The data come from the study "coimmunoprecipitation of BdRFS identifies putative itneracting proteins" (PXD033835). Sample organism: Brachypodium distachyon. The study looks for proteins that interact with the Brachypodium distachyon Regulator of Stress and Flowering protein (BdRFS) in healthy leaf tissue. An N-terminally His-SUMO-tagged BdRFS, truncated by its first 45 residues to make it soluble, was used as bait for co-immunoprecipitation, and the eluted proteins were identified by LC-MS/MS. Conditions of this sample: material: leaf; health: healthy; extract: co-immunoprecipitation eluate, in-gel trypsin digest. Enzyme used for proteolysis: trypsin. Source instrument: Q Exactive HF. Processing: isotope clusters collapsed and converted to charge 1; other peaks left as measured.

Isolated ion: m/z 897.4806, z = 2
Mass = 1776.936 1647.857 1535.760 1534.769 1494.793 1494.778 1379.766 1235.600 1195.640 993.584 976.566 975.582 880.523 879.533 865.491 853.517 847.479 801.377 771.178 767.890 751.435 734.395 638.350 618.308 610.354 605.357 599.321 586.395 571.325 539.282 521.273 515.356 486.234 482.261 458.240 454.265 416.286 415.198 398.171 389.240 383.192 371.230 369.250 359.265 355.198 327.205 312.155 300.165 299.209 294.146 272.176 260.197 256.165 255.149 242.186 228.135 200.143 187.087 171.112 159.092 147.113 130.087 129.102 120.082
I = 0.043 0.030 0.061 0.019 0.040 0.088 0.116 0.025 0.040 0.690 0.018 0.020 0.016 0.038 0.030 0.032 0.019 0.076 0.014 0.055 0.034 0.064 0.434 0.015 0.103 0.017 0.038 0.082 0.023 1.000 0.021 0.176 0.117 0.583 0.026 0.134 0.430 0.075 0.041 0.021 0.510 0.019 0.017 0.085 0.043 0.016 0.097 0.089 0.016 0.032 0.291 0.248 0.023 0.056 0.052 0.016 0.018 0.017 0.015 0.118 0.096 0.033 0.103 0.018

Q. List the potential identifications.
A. WIDALSDPRLTHEIK
Certainty: secure, 99%

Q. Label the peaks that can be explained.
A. y1 (147.11), y2 (260.20), y3 (389.24), y8 (993.58), y10 (1195.64), y12 (1379.77), y13 (1494.79), b3 (415.20), b4 (486.23), b5 (599.32), b7 (801.38), b13 (1534.77), b13++ (767.89), b14 (1647.86), y1-H2O (129.10), y1-NH3 (130.09), y2-H2O (242.19), y3-H2O (371.23), y8-H2O (975.58), y8-NH3 (976.57), a2 (272.18), a4 (458.24), a5 (571.33), internal-PRLTH (605.36), internal-PRLTHE (734.40), Imm-W (159.09)

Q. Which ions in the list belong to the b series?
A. b3, b4, b5, b7, b13 and b14.